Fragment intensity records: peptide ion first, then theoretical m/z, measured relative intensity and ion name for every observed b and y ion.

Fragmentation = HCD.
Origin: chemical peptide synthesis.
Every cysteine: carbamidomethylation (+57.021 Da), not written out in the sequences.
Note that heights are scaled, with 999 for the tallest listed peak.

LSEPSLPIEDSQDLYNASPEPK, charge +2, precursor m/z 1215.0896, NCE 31
147.1128  30 "y1"
201.1234  90 "b2"
244.1656  649 "y2"
330.1660  120 "b3"
373.2082  20 "y3"
427.2187  90 "b4"
470.2609  539 "y4"
514.2507  200 "b5"
557.2930  420 "y5"
627.3348  270 "b6"
628.3301  250 "y6"
724.3876  50 "b7"
742.3730  350 "y7"
837.4716  20 "b8"
853.3994  20 "y15++"
901.9258  390 "y16++"
905.4363  270 "y8"
958.4678  110 "y17++"
966.5142  10 "b9"
1018.5204  260 "y9"
1050.5103  240 "y19++"
1133.5474  190 "y10"
1261.6060  70 "y11"
1348.6379  240 "y12"
1463.6649  220 "y13"
1592.7075  260 "y14"
1705.7915  70 "y15"
1802.8444  999 "y16"
1915.9283  20 "y17"

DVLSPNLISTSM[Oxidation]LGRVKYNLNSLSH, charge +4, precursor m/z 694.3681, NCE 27
156.0768  114 "y1"
215.1026  392 "b2"
243.1088  38 "y2"
328.1867  164 "b3"
415.2187  114 "b4"
641.6633  51 "y17+++"
679.3580  63 "y18+++"
694.3757  266 "y12++"
717.0527  25 "y19+++"
750.9177  13 "y13++"
755.0670  51 "y20+++"
787.4179  999 "y21+++"
816.4285  619 "y22+++"
854.1232  367 "y23+++"
867.9514  13 "y15++"
918.4753  25 "y16++"
947.4581  25 "y8"
961.9913  164 "y17++"
1018.5333  114 "y18++"
1075.0753  25 "y19++"
1075.5531  38 "y9"
1132.0968  25 "y20++"
1180.6232  13 "y21++"

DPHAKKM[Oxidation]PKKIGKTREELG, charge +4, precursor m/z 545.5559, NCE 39
189.1234  210 "y2"
213.0870  170 "b2"
350.1459  190 "b3"
416.7298  70 "y7++"
445.2405  110 "y8++"
452.6050  160 "y12+++"
501.7826  160 "y9++"
526.3046  110 "b14+++"
565.8300  290 "y10++"
587.0135  200 "y15+++"
603.3097  140 "y5"
610.6925  779 "y16+++"
629.8775  170 "y11++"
656.3788  999 "y17+++"
664.3667  110 "b17+++"
677.3729  100 "b6"
678.4039  759 "y12++"
704.3574  529 "y6"
751.9216  180 "y13++"
815.9691  180 "y14++"
832.4523  100 "y7"
889.4738  659 "y8"
915.5351  90 "y16++"
1002.5579  270 "y9"
1130.6528  200 "y10"

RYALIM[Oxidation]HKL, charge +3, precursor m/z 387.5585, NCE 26
132.1019  80 "y1"
199.1315  10 "y3++"
260.1969  130 "y2"
272.6492  50 "y4++"
320.1717  80 "b2"
329.1913  70 "y5++"
391.2088  609 "b3"
397.2558  180 "y3"
451.2393  20 "b7++"
504.2929  999 "b4"
515.2867  80 "b8++"
544.2912  370 "y4"
617.3770  140 "b5"
657.3752  130 "y5"
764.4124  30 "b6"

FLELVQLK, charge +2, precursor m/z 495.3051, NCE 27
147.1128  50 "y1"
260.1969  90 "y2"
261.1598  599 "b2"
388.2554  130 "y3"
390.2024  140 "b3"
421.7709  50 "y7++"
487.3239  190 "y4"
503.2864  20 "b4"
600.4079  280 "y5"
729.4505  999 "y6"
842.5346  150 "y7"

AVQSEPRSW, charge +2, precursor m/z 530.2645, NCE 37
171.1128  150 "b2"
205.0972  40 "y1"
273.1452  60 "y4++"
292.1292  30 "y2"
299.1714  50 "b3"
386.2034  10 "b4"
448.2303  50 "y3"
545.2831  999 "y4"
674.3256  110 "y5"
761.3577  569 "y6"
889.4163  420 "y7"

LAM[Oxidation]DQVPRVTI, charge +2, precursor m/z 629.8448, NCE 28
132.1019  40 "y1"
185.1284  90 "b2"
233.1496  60 "y2"
332.1638  80 "b3"
447.1908  60 "b4"
488.3191  60 "y4"
513.7737  40 "b9++"
537.7842  150 "y9++"
573.3028  100 "y10++"
575.2494  80 "b5"
585.3719  999 "y5"
674.3178  120 "b6"
684.4403  250 "y6"
812.4988  170 "y7"
927.5258  380 "y8"
1026.5400  50 "b9"
1074.5612  140 "y9"
1145.5983  70 "y10"

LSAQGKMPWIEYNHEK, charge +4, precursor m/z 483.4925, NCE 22
201.1234  110 "b2"
276.1554  10 "y2"
345.6639  20 "y5++"
405.8646  60 "y9+++"
410.1852  40 "y6++"
466.7273  40 "y7++"
500.2577  70 "b9++"
511.2502  60 "y12+++"
527.2573  20 "y4"
553.9365  60 "y13+++"
559.7669  20 "y8++"
577.6155  420 "y14+++"
585.3355  10 "b6"
606.6262  999 "y15+++"
608.2933  120 "y9++"
673.8135  30 "y10++"
690.3206  100 "y5"
716.3760  30 "b7"
766.3718  120 "y12++"
819.3632  180 "y6"
830.4011  50 "y13++"
932.4472  40 "y7"
999.5081  10 "b9"

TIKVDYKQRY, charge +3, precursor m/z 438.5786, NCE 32
182.0812  250 "y1"
215.1390  160 "b2"
297.6715  260 "y4++"
338.1823  100 "y2"
379.2032  539 "y5++"
436.7167  140 "y6++"
442.3024  50 "b4"
466.2408  999 "y3"
486.2509  130 "y7++"
550.2984  749 "y8++"
557.3293  190 "b5"
594.3358  529 "y4"
606.8404  70 "y9++"
757.3992  350 "y5"
872.4261  639 "y6"
971.4945  410 "y7"

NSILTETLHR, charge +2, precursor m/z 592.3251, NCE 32
175.1190  160 "y1"
202.0822  350 "b2"
312.1779  70 "y2"
315.1663  440 "b3"
378.7036  50 "y6++"
425.2619  50 "y3"
428.2504  40 "b4"
435.2456  80 "y7++"
491.7876  60 "y8++"
526.3096  170 "y4"
535.3036  40 "y9++"
655.3522  210 "y5"
756.3999  839 "y6"
759.3883  10 "b7"
869.4839  999 "y7"
982.5680  180 "y8"
1069.6000  20 "y9"